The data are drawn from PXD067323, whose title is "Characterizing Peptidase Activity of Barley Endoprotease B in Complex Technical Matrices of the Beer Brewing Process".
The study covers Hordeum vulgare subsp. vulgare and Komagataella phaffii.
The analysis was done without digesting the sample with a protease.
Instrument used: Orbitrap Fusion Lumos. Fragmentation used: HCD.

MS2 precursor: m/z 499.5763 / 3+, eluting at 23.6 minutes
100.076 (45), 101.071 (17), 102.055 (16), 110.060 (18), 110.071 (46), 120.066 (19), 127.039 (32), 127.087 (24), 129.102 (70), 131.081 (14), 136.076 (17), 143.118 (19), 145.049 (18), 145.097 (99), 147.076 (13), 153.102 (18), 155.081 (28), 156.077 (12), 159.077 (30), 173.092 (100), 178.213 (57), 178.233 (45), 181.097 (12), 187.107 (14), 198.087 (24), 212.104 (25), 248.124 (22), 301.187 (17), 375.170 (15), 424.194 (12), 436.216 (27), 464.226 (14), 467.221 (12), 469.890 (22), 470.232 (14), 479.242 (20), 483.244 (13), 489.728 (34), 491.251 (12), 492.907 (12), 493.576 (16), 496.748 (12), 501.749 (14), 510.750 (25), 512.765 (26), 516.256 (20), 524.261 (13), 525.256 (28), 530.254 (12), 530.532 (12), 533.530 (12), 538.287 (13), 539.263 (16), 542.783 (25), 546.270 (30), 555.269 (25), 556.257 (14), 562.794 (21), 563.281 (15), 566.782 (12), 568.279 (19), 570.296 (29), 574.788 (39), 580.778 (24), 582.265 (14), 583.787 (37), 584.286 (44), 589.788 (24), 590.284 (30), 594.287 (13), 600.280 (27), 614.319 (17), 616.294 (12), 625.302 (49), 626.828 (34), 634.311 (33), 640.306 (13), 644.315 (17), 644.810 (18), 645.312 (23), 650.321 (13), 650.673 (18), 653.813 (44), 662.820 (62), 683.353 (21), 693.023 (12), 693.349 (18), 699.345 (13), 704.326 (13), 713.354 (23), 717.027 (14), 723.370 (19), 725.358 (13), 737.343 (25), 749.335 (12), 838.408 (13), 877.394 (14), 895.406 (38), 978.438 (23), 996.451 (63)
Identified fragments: 110.07 -> imm. H, 145.10 -> a2, 147.08 -> y2, 155.08 -> b2-H2O, 173.09 -> b2, 212.10 -> b3-H2O, 248.12 -> y3, 424.19 -> y5-H2O, 489.73 -> y11-H2O 2+, 493.58 -> parent-H2O 3+, 546.27 -> y12-H2O 2+, 555.27 -> y12 2+, 582.27 -> y7-H2O, 583.79 -> y13 2+, 584.29 -> y13 2+ isotope, 600.28 -> y7, 616.29 -> b14-H2O 2+, 625.30 -> b14 2+, 634.31 -> y14 2+, 653.81 -> y15-H2O 2+, 662.82 -> y15 2+, 704.33 -> y16-H2O 2+, 737.34 -> y8, 877.39 -> y10-H2O, 895.41 -> y10, 978.44 -> y11-H2O, 996.45 -> y11
ID: ATGTGITGTHGTGHTAG - 99%
Molecular formula: C60H97N21O24
Calculated mass: 1495.7015 Da
Bonds covered: 10 of 16